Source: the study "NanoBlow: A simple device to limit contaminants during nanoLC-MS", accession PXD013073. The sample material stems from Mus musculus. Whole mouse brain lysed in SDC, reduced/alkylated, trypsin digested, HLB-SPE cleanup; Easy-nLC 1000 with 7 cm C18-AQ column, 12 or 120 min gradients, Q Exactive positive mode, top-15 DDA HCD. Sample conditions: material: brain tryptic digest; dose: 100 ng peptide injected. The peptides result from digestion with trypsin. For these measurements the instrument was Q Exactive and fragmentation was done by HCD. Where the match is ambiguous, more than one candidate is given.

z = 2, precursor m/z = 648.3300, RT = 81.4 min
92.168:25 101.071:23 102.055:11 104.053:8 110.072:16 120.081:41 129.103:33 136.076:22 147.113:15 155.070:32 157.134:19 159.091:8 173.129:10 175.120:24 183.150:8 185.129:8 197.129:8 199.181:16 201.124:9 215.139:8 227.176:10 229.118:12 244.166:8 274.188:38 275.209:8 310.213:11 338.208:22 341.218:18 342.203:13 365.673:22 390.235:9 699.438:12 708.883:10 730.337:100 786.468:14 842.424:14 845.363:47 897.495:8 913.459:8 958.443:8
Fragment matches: 175.120 -> y1; 274.188 -> y2; 730.337 -> y6; 365.673 -> y6²⁺; 845.363 -> y7; 958.443 -> y8; 338.208 -> b3; 197.129 -> a2; 310.213 -> a3; 342.203 -> internal LID; 101.071 -> imm. Q; 102.055 -> imm. E
Proposed peptides:
* (pyro)-QLLIDPEDDVR, very high, 99%
Chemical formula: C56H90N14O21 | Mass error: +3.8 ppm | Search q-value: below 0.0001 | Order not fixed by the main ion series: Q1-L3, P6-D9